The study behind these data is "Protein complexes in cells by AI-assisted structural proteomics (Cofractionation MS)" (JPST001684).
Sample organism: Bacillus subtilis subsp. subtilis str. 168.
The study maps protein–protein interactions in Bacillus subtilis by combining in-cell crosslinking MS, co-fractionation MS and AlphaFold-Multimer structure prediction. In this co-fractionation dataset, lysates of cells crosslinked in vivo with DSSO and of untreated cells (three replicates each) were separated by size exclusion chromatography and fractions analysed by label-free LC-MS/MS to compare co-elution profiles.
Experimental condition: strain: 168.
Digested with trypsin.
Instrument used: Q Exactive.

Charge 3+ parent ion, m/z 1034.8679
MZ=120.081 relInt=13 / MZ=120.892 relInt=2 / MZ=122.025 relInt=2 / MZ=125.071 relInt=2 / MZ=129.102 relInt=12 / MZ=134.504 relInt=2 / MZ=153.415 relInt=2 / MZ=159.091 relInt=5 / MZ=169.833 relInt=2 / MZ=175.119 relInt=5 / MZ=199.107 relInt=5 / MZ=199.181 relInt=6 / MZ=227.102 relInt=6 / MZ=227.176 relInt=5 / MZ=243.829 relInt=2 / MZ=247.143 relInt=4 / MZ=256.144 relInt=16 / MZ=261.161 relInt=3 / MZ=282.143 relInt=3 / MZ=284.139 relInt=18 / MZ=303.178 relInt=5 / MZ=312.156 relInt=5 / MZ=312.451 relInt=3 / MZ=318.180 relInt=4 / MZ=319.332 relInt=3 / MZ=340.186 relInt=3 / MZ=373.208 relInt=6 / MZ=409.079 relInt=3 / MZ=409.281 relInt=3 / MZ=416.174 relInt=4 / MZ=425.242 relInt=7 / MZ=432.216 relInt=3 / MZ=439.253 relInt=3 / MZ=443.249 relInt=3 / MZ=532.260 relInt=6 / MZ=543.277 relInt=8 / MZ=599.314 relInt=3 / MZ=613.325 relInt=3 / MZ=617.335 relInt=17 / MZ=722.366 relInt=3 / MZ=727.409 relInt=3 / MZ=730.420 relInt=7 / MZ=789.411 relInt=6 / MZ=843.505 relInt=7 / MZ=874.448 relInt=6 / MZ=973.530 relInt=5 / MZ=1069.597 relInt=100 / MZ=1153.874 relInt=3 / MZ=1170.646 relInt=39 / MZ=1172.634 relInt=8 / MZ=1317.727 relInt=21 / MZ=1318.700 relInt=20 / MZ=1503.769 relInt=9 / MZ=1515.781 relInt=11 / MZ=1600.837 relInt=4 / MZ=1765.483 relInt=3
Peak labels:
1069.597,y9
1170.646,y10
1317.727,y11
284.139,int PW
617.335,y5
256.144,int PW-CO
120.081,imm. F
1503.769,y12
1172.634,b11
425.242,b4-NH3
843.505,y7
730.420,y6
199.181,int LI-CO
227.102,int PE
175.119,y1
973.530,b9
227.176,int LI
159.091,imm. W
199.107,int TP
303.178,y2
247.143,int FV
318.180,int GIF
1600.837,y13
416.174,int AQTD
340.186,int PEL
261.161,int IF
727.409,b7
Best hit: ALKEDGIFVAQTDNPWFTPELITNVQR [99%]
Precursor error: -0.1 ppm
Matched intensity: 71%
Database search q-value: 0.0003
Taxon: Bacillus subtilis
Residues the ladder does not order: A1-I7, F8-V9, A10-Q11, T12-N14, P19-E20, T23-V25